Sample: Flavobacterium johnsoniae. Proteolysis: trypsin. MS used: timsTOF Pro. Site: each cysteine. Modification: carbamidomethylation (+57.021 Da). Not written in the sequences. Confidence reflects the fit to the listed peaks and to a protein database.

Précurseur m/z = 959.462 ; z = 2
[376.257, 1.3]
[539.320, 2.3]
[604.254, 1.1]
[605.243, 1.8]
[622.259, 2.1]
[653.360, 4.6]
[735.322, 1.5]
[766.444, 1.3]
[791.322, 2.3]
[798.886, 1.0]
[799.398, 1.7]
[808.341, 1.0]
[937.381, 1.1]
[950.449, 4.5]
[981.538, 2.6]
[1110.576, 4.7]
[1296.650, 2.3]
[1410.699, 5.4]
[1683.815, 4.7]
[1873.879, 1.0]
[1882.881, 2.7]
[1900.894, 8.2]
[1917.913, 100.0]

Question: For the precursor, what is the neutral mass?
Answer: Mass (neutral) 1916.909 Da, computed as (m/z − 1.00728) × 2.

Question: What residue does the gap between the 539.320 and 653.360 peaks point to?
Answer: That is a gap of 114.040, so it matches asparagine (N) (residue mass 114.043).

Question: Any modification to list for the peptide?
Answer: No, nothing to report.

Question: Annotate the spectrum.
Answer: y3 at 376.26 | y4 at 539.32 | b5-H2O at 604.25 | b5-NH3 at 605.24 | b5 at 622.26 | y5 at 653.36 | y6 at 766.44 | b6-NH3 at 791.32 | y12++ at 798.89 | b6 at 808.34 | b7 at 937.38 | precursor-H2O++ at 950.45 | y8 at 981.54 | y9 at 1110.58 | y10 at 1296.65 | y11 at 1410.70 | y13 at 1683.82 | precursor at 1917.91

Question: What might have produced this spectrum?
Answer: SFSWNWENTLNYTKK (confidence 99%)

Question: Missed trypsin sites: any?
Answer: Count: 1. Location: after K14.

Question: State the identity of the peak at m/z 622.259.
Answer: Assignment for m/z 622.259: b5, i.e. the first 5 residues (SFSWN), charge 1+.

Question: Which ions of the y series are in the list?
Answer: y3, y4, y5, y6, y8, y9, y10, y11, y12 and y13.

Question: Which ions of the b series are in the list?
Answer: b5, b6 and b7.